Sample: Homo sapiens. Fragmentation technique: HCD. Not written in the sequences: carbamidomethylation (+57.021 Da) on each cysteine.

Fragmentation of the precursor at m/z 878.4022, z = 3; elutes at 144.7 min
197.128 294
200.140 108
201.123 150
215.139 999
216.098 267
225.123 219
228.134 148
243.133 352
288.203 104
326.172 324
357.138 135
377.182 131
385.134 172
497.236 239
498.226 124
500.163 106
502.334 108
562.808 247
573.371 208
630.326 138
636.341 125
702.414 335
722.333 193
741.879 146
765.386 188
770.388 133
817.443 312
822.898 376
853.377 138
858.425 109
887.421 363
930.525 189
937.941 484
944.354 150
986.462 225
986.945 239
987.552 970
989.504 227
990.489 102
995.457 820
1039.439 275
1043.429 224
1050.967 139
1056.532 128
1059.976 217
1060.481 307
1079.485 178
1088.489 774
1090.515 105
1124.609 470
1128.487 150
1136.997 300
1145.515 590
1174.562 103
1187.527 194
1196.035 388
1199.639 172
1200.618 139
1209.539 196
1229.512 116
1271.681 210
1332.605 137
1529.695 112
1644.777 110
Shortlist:
#1 ELTNGEDTEDEEFHGLDEATLLR - 0.99
Mods: none; Elemental formula: C110H169N29O46; Bond coverage: 18 of 22; Source protein: Vacuolar protein-sorting-associated protein 25 (VPS25, Q9BRG1); Protein positions: 129-151; Taxon: Homo sapiens; Stretches of unproven order: E1-L2, T20-L21, L22-R23
Labelled peaks: 288.203 [y2], 502.334 [y4], 573.371 [y5], 702.414 [y6], 817.443 [y7], 930.525 [y8], 987.552 [y9], 1124.609 [y10], 562.808 [y10++], 1271.681 [y11], 636.341 [y11++], 765.386 [y13++], 1644.777 [y14], 822.898 [y14++], 887.421 [y15++], 937.941 [y16++], 995.457 [y17++], 1059.976 [y18++], 1088.489 [y19++], 1145.515 [y20++], 1196.035 [y21++], 243.133 [b2], 986.462 [y17-H2O++], 986.945 [y17-NH3++], 1050.967 [y18-H2O++], 1079.485 [y19-H2O++], 1136.997 [y20-NH3++], 1187.527 [y21-NH3++], 225.123 [b2-H2O], 326.172 [b3-H2O], 497.236 [b5-H2O], 498.226 [b5-NH3], 215.139 [a2], 216.098 [int. TN], 1060.481 [y18++ 13C]